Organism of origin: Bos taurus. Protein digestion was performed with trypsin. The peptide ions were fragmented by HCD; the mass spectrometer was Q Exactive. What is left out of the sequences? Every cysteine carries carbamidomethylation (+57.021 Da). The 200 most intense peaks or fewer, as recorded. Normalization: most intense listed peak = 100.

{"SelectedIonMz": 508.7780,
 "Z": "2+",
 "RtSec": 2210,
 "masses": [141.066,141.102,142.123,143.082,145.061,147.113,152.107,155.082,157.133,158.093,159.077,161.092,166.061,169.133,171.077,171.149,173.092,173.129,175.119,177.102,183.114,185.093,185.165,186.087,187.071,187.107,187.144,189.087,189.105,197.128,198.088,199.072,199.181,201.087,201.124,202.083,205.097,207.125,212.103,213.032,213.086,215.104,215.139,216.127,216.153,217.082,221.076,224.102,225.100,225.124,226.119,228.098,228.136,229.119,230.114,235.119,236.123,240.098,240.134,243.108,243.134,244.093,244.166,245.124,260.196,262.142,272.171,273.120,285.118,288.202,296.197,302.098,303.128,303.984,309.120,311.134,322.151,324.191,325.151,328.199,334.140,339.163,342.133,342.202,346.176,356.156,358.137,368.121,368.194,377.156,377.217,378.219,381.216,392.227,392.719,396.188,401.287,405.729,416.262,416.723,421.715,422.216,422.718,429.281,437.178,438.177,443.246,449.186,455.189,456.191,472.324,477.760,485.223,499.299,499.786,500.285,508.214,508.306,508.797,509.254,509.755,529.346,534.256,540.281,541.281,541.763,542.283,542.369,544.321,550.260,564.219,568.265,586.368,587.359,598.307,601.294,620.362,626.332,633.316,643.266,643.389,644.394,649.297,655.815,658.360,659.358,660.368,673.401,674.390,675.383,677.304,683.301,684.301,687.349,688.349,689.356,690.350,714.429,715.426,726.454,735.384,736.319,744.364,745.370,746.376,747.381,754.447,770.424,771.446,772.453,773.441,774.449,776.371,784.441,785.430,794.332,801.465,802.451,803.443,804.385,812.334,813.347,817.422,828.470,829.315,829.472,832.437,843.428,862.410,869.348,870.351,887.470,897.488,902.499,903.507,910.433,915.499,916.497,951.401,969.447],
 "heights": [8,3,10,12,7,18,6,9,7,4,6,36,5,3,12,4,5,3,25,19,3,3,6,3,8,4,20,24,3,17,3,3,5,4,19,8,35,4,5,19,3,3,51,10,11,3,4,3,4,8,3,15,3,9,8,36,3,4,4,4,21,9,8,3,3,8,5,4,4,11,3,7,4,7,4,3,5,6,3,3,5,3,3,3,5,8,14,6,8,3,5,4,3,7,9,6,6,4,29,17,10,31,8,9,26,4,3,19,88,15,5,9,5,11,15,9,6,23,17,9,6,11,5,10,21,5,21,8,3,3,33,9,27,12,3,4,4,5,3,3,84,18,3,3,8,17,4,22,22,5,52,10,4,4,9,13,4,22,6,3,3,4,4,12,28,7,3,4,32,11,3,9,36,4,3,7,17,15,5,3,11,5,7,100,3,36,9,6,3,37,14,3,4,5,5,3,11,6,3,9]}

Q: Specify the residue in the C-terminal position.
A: R (arginine).

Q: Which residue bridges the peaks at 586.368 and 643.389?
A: Gap 57.021: glycine (G), residue mass 57.021.

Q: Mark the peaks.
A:
- y1-NH3, 158.093
- a2, 161.092
- b2-H2O, 171.077
- y1, 175.119
- internal GGA, 186.087
- b2, 189.087
- internal SGG, 202.083
- b3-H2O, 228.098
- internal GGL, 228.136
- internal GGAG, 243.108
- internal SGGA, 273.120
- b4-H2O, 285.118
- y2, 288.202
- b4, 303.128
- b5-H2O, 356.156
- y4, 416.262
- y5, 529.346
- y6, 586.368
- b8, 601.294
- y7, 643.389
- y7 isotope, 644.394
- y8, 714.429
- y8 isotope, 715.426
- y9, 771.446
- y9 isotope, 772.453
- y10, 828.470
- y10 isotope, 829.472
- y11-H2O, 897.488
- y11, 915.499
- y11 isotope, 916.497

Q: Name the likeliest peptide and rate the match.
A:
1) TSGGAGGLGALR, firm
Likely interfering peptide: DGPGFYTTR [z=2] - y3 377.217, y4 540.281, y5 687.349, y6 744.364